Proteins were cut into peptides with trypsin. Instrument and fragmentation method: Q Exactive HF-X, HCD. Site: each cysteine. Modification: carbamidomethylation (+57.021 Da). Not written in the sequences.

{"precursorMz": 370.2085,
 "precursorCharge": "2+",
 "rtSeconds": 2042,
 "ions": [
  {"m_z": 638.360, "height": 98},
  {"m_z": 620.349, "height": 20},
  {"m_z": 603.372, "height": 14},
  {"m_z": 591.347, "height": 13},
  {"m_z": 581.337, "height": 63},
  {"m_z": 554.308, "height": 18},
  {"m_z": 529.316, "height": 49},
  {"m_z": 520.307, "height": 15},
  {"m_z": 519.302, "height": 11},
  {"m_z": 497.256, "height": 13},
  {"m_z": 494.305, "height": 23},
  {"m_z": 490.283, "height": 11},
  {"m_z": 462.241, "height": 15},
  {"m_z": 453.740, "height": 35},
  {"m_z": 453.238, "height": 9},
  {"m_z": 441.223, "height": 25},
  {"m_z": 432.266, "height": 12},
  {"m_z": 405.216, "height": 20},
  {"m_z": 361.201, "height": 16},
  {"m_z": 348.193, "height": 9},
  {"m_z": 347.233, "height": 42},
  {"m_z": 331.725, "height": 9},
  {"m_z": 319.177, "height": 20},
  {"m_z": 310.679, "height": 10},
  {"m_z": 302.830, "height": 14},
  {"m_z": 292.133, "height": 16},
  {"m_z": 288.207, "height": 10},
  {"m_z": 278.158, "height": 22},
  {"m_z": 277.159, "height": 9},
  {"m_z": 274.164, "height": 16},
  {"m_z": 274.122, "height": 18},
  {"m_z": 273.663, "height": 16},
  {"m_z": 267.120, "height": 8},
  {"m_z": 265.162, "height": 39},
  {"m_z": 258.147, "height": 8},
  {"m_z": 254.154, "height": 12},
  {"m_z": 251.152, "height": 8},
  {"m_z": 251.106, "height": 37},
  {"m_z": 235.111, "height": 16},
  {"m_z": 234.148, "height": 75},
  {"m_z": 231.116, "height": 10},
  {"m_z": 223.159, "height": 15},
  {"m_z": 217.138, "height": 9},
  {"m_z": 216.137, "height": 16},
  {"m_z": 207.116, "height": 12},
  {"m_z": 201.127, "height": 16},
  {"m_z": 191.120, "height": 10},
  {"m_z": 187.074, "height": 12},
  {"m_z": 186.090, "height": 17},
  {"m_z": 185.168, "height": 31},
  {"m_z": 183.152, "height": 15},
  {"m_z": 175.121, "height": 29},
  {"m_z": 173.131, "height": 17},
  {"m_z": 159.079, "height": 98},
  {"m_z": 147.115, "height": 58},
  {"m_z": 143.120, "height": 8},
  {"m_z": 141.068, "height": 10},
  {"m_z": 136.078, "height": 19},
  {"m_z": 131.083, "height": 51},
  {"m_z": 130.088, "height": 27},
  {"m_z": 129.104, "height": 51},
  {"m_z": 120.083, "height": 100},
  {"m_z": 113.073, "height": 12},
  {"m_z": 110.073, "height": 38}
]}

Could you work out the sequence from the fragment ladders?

A precursor at m/z 370.2085 with charge 2+ means a neutral mass of 738.402 Da.

y series, read from the C-terminus, starting from water plus a proton (19.018):
y1 147.115: +128.097 = K
y2 234.148: +87.033 = S
y3 347.233: +113.085 = L/I
y4 494.305: +147.072 = F
y5 581.337: +87.032 = S
y6 638.360: +57.023 = G
The last y ion falls 101.05 short of MH+, which corresponds to T

The peptide that matches is TGSFLSK, with a calculated mass of 738.391 Da. Telling L from I takes more than these masses.

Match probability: 99%
Peak labels:
147.12 → y1
234.15 → y2
347.23 → y3
494.31 → y4
581.34 → y5
638.36 → y6
159.08 → b2
129.10 → y1-H2O
130.09 → y1-NH3
216.14 → y2-H2O
620.35 → y6-H2O
310.68 → y6-H2O²⁺
141.07 → b2-H2O
131.08 → a2
361.20 → parent-H2O²⁺
173.13 → int. LS-CO
201.13 → int. LS
207.12 → int. SF-CO
235.11 → int. SF
274.12 → int. GSF-H2O
292.13 → int. GSF
405.22 → int. GSFL
120.08 → imm(F)